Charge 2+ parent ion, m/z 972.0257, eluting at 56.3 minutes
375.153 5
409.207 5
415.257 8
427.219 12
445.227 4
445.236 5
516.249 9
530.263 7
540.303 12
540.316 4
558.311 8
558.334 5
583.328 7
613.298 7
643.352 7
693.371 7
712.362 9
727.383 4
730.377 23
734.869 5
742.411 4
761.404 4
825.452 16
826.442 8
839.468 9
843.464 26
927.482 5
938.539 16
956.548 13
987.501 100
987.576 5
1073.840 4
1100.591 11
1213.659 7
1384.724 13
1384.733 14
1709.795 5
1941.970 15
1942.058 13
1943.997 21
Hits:
#1 TIVTWELLPQ(+0.98)GDETLVK | good, 85%
Matched intensity: 55%
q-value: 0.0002
Protein match: SRPBCC domain-containing protein (D1632_08890, A0A3M7LAE9)
Location: 85-101
Protein's organism: Chryseobacterium nematophagum
Residues whose order the peaks leave open: T1-T4, W5-E6, P9-Q10, G11-K17
Assigned peaks: 761.404 is y7, 987.501 is y9 +PQ(+0.98), 1100.591 is y10 +L, 1213.659 is y11 +L, 415.257 is b4, 730.377 is b6 +WE, 843.464 is b7 +L, 956.548 is b8 +L, 583.328 is b5-H2O, 712.362 is b6-H2O, 825.452 is b7-H2O, 938.539 is b8-H2O, 516.249 is int VTWE, 530.263 is int TWEL

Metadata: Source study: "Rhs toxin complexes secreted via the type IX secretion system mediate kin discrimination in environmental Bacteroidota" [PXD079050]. Sample source (organism): Chryseobacterium nematophagum. The digesting enzyme was trypsin. Source instrument: timsTOF HT.